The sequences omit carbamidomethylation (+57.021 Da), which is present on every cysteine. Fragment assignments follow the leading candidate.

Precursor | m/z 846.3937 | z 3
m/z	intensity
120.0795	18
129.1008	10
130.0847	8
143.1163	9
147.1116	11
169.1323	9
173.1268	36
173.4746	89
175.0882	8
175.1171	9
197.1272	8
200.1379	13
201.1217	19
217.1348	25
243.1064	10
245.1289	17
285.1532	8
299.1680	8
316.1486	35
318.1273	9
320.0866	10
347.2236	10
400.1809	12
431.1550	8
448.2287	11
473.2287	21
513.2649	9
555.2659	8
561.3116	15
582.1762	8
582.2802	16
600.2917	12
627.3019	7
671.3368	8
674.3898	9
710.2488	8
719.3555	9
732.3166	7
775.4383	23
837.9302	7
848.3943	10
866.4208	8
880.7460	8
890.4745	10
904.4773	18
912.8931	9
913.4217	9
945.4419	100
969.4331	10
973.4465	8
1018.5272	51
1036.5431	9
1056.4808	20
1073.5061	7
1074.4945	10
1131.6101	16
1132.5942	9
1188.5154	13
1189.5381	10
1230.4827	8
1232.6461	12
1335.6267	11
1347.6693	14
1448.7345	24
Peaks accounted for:
mz,ion
147.1116,y(1)+
347.2236,y(3)+
719.3555,y(6)+
848.3943,y(7)+
945.4419,y(8)+
473.2287,y(8)++
1073.5061,y(9)+
1188.5154,y(10)+
912.8931,y(16)++
969.4331,y(17)++
201.1217,b(2)+
316.1486,b(3)+
600.2917,b(6)+
129.1008,y(1)-H2O+
130.0847,y(1)-NH3+
1056.4808,y(9)-NH3+
582.2802,b(6)-H2O+
173.1268,a(2)+
285.1532,int(VNA)
299.1680,int(NAI)
320.0866,int(GDM[Oxidation])
400.1809,int(DVNA)
120.0795,F immonium
Shortlist: {"SIDVNAIGIGDM[Oxidation]FDQPEENESLK": 0.99}
Chemical formula: C107H169N27O42S
Calculated mass: 2536.1639 Da
Matched intensity: 42%
From protein: Phosphorylase b kinase regulatory subunit (ROHU_015029, A0A498NR97)
Residues: 726-748
Organism: Labeo rohita
Order taken from the database: S1-I2, V4-A6, G8-F13, E18-E20, S21-L22
Likely also present: LMTDTINETILLCR/2 at m/z 846.94, with y(1)+ 175.1171, b(2)+ 245.1289, y(3)+ 448.2287, y(4)+ 561.3116, y(6)+ 775.4383, y(8)+ 1018.5272, y(9)+ 1131.6101, y(12)+ 1448.7345

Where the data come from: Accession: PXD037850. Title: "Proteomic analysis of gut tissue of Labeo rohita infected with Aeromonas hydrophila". The sample originates from Labeo rohita. SDS lysis, FASP trypsin digestion, C18 tip cleanup; 1 ug peptides on Easy-nLC 1200 with Orbitrap Fusion, 120 min gradient, DDA, label-free quantification. Experimental condition: material: intestine tissue; treatment: vehicle (PBS injection); time: 48 hours post infection. Digestion enzyme: trypsin. Measured on Orbitrap Fusion (HCD).